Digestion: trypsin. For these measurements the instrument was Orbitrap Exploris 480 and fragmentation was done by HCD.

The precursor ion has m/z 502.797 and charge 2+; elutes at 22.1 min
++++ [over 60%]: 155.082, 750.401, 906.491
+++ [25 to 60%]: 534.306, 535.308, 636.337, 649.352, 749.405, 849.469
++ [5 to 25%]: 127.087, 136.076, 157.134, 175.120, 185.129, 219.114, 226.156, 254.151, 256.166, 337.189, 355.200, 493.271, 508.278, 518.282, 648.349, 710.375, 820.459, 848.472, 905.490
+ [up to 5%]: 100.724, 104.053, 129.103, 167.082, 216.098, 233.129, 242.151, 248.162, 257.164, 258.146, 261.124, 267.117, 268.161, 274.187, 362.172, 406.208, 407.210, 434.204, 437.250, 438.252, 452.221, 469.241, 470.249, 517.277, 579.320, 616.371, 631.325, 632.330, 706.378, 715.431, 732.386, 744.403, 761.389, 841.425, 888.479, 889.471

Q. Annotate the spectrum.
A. 248.16 y_2 +TK; 508.28 y_4 +PY; 579.32 y_5 +A; 636.34 y_6 +G; 820.46 y_8 +AL; 185.13 b_2 +AL; 256.17 b_3 +A; 129.10 y_1-H2O; 157.13 a_2; 242.15 internal ALG; 362.17 internal PYT; 136.08 immonium Y

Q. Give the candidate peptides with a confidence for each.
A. ALALGAPYTK - almost certain, 99%